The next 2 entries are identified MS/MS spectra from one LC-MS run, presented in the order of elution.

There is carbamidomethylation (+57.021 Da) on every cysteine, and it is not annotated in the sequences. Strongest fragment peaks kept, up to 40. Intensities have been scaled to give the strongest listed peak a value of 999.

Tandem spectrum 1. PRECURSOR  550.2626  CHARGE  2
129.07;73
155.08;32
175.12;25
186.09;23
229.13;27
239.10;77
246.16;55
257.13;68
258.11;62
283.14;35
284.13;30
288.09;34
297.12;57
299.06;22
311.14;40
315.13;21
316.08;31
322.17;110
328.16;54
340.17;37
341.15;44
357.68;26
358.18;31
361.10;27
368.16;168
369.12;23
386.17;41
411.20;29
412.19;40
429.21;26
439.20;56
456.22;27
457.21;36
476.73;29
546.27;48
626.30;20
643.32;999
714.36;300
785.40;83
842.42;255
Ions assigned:
175.12,y1+ +R
246.16,y2+ +A
546.27,y6+
643.32,y7+ +P
322.17,y7++
714.36,y8+ +A
357.68,y8++
785.40,y9+ +A
842.42,y10+ +G
129.07,b2+ +GA
258.11,b3+ +Q[Deamidated]
315.13,b4+ +G
386.17,b5+ +A
457.21,b6+ +A
229.13,y2-NH3+
358.18,y3-NH3+
626.30,y7-NH3+
297.12,b4-H2O+
368.16,b5-H2O+
439.20,b6-H2O+
429.21,a6+
155.08,internal PG
283.14,internal APGG
Top candidate: GAQ[Deamidated]GAAPGGGEAR, 99%

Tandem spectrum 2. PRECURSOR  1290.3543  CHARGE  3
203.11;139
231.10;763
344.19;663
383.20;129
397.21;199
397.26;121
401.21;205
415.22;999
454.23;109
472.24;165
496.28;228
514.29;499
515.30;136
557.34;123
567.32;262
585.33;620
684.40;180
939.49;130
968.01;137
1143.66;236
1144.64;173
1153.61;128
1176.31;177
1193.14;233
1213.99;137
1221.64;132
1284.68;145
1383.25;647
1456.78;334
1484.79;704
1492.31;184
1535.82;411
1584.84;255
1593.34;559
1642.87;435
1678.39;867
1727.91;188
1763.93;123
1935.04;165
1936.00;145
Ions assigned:
397.26,y3+ +HLK
1143.66,y9+
1484.79,y12+ +PED
1221.64,y21++
1383.25,y24++ +PLL
1456.78,y25++ +F
1492.31,y26++ +A
1535.82,y27++ +S
1593.34,y28++ +D
1642.87,y29++ +V
1678.39,y30++ +A
1727.91,y31++ +V
231.10,b2+ +TE
344.19,b3+ +I
415.22,b4+ +A
514.29,b5+ +V
585.33,b6+ +A
684.40,b7+ +V
1935.04,b19+
968.01,b19++
1193.14,b23++
1584.84,y28-NH3++
397.21,b4-H2O+
496.28,b5-H2O+
567.32,b6-H2O+
939.49,b10-H2O+
203.11,a2+
557.34,a6+
1284.68,precursor-NH3+++
472.24,internal QETL
Top candidate: TEIAVAVDSAFPLLHALADHDVVPEDKFQETLHLK, 90%

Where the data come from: Species of origin: Homo sapiens. Cleaved with trypsin. MS2 fragmentation method: HCD.